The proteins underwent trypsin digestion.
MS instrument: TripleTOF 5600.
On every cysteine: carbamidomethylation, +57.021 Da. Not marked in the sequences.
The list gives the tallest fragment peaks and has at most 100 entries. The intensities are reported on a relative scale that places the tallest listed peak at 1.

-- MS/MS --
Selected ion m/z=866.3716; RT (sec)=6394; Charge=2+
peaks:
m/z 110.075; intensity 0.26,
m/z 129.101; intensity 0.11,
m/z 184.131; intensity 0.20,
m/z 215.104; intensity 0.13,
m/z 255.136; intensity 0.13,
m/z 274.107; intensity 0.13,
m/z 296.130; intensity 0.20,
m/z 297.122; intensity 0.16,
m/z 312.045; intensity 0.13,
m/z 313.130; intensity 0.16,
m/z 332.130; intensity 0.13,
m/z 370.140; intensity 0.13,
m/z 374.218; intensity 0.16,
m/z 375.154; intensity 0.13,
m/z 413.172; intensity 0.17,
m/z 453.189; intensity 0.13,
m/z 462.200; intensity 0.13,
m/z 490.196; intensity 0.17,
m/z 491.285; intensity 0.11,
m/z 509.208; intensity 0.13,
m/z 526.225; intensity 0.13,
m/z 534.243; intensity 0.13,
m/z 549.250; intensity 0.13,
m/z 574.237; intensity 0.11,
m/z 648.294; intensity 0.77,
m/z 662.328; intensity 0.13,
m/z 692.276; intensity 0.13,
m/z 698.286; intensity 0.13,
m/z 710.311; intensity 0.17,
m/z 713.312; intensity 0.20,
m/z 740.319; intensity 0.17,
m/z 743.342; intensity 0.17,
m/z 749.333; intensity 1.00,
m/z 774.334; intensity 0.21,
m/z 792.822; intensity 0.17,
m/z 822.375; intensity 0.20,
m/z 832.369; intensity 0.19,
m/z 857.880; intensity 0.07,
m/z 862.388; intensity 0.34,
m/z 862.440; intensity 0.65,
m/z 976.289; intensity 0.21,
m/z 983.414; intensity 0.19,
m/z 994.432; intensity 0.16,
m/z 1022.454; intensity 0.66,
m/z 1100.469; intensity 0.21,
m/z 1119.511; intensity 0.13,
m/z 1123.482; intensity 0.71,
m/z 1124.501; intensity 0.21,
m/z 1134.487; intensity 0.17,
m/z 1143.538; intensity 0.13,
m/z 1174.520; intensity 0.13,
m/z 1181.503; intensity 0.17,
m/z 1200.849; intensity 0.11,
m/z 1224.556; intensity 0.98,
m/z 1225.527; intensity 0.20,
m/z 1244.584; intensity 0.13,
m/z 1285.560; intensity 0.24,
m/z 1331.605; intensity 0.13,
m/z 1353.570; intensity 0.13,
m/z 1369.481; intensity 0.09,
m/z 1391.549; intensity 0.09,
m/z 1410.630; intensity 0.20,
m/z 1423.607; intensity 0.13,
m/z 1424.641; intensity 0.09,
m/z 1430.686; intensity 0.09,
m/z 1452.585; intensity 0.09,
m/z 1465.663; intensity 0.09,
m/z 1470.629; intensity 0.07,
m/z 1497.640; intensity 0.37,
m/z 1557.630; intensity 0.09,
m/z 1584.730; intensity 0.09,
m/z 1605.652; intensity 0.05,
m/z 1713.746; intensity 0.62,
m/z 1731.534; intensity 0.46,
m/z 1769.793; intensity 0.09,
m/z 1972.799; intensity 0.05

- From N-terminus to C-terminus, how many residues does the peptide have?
  Its length is 15 residues.

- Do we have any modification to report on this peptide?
  None.

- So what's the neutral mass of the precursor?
  1730.729 Da. Working: subtract the proton mass 1.00728 from the m/z, then multiply by 2.

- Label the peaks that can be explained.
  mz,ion
374.218,y3
534.243,y4
648.294,y5
749.333,y6
1022.454,y8
1123.482,y9
1224.556,y10
1353.570,y11
1410.630,y12
1497.640,y13
710.311,b7
983.414,b9
1557.630,b14
740.319,y13-18^2
490.196,b5-18
692.276,b7-18
375.154,int. SGET

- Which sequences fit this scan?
  * FSSGETTCLTNCAQR: 99%